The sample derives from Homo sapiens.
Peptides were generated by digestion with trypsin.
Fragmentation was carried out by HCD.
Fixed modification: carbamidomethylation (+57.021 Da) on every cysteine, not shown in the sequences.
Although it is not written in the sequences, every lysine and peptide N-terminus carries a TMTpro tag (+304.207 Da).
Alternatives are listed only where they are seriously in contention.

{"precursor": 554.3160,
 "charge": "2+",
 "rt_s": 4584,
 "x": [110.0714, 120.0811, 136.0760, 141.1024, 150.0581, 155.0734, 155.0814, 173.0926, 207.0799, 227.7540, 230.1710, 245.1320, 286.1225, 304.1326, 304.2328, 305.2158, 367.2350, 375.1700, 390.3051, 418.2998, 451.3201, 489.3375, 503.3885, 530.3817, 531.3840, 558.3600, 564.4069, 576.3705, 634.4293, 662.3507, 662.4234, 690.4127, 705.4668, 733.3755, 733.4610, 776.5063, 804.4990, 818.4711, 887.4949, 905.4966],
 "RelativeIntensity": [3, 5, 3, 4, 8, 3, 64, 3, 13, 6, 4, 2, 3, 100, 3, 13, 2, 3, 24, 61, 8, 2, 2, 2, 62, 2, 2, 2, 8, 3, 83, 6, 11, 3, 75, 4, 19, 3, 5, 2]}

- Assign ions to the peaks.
  y1 150.06
PG internal 155.08
y2 207.08
LM internal 245.13
y3-H2O 286.12
y3 304.13
whole tag 305.22
y4 375.17
a1 390.31
b1 418.30
a2 503.39
b2 531.38
a3 634.43
b3 662.42
a4 705.47
b4 733.46
a5 776.51
b5 804.50

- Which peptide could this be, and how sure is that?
  - ILMAAPGM (99%)